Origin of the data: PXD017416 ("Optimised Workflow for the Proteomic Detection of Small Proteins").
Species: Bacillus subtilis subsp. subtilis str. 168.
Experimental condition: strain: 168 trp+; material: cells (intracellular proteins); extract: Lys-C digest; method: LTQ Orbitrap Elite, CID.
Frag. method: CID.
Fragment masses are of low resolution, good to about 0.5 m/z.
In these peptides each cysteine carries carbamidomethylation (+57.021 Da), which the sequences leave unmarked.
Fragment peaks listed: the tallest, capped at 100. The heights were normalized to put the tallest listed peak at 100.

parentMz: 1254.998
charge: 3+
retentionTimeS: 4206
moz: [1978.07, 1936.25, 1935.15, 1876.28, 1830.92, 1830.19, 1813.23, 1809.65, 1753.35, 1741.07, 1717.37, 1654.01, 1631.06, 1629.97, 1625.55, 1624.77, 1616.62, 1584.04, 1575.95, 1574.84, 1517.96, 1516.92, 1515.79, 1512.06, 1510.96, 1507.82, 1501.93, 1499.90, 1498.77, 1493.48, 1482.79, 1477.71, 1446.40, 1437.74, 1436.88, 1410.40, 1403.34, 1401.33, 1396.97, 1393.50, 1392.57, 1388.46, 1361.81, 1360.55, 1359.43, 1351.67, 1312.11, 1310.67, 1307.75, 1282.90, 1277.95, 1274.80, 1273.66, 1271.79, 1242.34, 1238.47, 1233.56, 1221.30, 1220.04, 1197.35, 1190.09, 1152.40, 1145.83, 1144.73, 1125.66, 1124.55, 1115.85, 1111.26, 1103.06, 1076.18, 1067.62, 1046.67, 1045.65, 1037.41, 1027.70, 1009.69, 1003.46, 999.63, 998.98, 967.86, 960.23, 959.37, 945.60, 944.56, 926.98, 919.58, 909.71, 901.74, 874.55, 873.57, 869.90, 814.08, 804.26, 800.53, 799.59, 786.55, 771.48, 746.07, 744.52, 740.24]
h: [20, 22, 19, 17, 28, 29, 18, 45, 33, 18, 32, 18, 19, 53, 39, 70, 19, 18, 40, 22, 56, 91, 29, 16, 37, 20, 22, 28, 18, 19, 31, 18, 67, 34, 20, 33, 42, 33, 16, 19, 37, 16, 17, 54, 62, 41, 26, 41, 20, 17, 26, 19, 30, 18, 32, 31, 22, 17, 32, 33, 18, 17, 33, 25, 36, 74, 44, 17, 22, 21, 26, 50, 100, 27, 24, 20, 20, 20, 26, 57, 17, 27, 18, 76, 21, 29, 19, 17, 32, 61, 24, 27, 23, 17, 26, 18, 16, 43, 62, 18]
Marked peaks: {"y7": 744.52, "y8": 873.57, "y9": 944.56, "y10": 1045.65, "y11": 1144.73, "y12": 1273.66, "y14": 1515.79, "y24^2": 1277.95, "b19": 1935.15, "b22^2": 1124.55, "b25^2": 1310.67, "b27^2": 1410.40, "b30^2": 1574.84, "b31^2": 1624.77, "y10-H2O": 1027.70, "y14-NH3": 1498.77, "b18-H2O^2": 909.71, "b28-H2O^2": 1436.88, "y8 isotope": 874.55, "y9 isotope": 945.60, "y10 isotope": 1046.67, "y12 isotope": 1274.80, "b19 isotope": 1936.25}
Proposed peptides:
1. LN(+0.98)GGAMRVPTPNVSLVDLVAELNQEVTAEEVNAALK - 25%
2. LNGGAMRVPTPNVSLVDLVAELN(+0.98)QEVTAEEVNAALK - 20%
3. LNGGAMRVPTPNVSLVDLVAELNQ(+0.98)EVTAEEVNAALK - 15%
4. LNGGAMRVPTPNVSLVDLVAELNQEVTAEEVNAALK picked at isotope +1 - 15%